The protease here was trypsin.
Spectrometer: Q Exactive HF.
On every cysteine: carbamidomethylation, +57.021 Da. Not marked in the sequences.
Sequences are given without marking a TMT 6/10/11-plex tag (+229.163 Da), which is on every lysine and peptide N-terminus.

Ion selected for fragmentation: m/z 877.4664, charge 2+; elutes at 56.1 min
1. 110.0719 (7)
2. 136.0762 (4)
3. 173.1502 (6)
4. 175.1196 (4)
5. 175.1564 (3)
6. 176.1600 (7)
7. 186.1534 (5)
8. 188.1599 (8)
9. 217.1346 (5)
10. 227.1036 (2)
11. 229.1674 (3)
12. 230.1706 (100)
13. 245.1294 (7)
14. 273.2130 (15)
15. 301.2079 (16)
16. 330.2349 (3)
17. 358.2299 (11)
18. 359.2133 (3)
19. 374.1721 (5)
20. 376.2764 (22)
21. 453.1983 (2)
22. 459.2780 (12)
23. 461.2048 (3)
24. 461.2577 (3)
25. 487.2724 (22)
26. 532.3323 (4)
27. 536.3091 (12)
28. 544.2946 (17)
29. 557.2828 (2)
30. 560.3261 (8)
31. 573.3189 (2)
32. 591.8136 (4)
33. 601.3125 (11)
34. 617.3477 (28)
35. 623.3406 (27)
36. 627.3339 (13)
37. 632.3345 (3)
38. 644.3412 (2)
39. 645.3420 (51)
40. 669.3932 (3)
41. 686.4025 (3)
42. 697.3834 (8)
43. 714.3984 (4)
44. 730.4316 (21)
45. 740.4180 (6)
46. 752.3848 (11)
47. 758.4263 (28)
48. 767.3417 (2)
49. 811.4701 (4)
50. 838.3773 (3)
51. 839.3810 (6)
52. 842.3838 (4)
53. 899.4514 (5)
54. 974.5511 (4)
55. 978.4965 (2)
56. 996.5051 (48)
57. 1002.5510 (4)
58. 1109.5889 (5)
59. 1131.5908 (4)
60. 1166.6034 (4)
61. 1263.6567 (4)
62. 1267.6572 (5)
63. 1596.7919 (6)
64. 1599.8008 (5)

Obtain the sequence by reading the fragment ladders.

The precursor at m/z 877.4664, charge 2+, has a neutral mass of 1752.918 Da.

From the C-terminus, the y series, with water plus one proton (19.018) as its origin:
y1 376.2764: +357.2586 = K(+229.16)
y2 536.3091: +160.0327 = C(+57.02)
y3 623.3406: +87.0315 = S
y4 752.3848: +129.0442 = E
y5 899.4514: +147.0666 = F
y6 996.5051: +97.0537 = P
y7 1109.5889: +113.0838 = L/I
y9 1267.6572: +158.0683 = a gap (could be A + S, or G + T, in either order)
What remains between the final y ion and the whole peptide (MH+)? 486.27 = a gap (could be A + W, or E + Q, after taking off the terminal +229.16, in either order)

b series (read from the N-terminus; start 1.007, a proton):
b1 301.2079: +300.2006 = A with the terminal +229.16
b2 358.2299: +57.0220 = G
b3 487.2724: +129.0425 = E
b4 544.2946: +57.0222 = G
b5 645.3420: +101.0474 = T
b6 758.4263: +113.0843 = L/I
b8 1002.5510: +244.1247 = a gap (could be F + P, or L/I + M, in either order)
b9 1131.5908: +129.0398 = E
Remainder from the last b ion to MH+ minus water: 604.32 = an unresolved gap

Answer: the peptide is AGEGTLPFESCK, with calculated mass 1752.912 Da. These steps cannot tell L from I.

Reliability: very high, 99%
Explained peaks: int PF-CO at 217.1346, intact tag at 230.1706, int PF at 245.1294, a1 at 273.2130, b1 at 301.2079, a2 at 330.2349, b2 at 358.2299, int PFE at 374.1721, y1 at 376.2764, a3 at 459.2780, int PFES at 461.2048, b3 at 487.2724, y2 at 536.3091, b4 at 544.2946, a5 at 617.3477, y3 at 623.3406, b5-H2O at 627.3339, b5 at 645.3420, a6 at 730.4316, b6-H2O at 740.4180, y4 at 752.3848, b6 at 758.4263, y5 at 899.4514, a8 at 974.5511, y6-H2O at 978.4965, y6 at 996.5051, b8 at 1002.5510, y7 at 1109.5889, b9 at 1131.5908, y9 at 1267.6572